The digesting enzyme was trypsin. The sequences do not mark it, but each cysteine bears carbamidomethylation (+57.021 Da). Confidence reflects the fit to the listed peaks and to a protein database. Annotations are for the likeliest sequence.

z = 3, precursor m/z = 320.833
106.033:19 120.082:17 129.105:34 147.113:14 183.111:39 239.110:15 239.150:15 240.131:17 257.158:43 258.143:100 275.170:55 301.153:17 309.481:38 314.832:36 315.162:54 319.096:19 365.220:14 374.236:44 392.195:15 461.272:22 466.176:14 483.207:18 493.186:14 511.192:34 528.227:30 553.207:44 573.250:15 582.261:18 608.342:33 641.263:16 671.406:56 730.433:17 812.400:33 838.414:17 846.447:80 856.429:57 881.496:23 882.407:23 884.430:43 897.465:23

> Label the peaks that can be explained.
- y2-NH3, 258.14
- y7, 846.45
- y2, 275.17
- precursor-NH3+++, 315.16
- y3, 374.24
- precursor-H2O+++, 314.83
- y5, 608.34
- y4, 461.27
- F immonium, 120.08
- y1, 147.11

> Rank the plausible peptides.
NTHFSVQK, probability 99%

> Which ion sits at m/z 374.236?
Assignment for m/z 374.236: y3, i.e. the last 3 residues (VQK), charge 1+.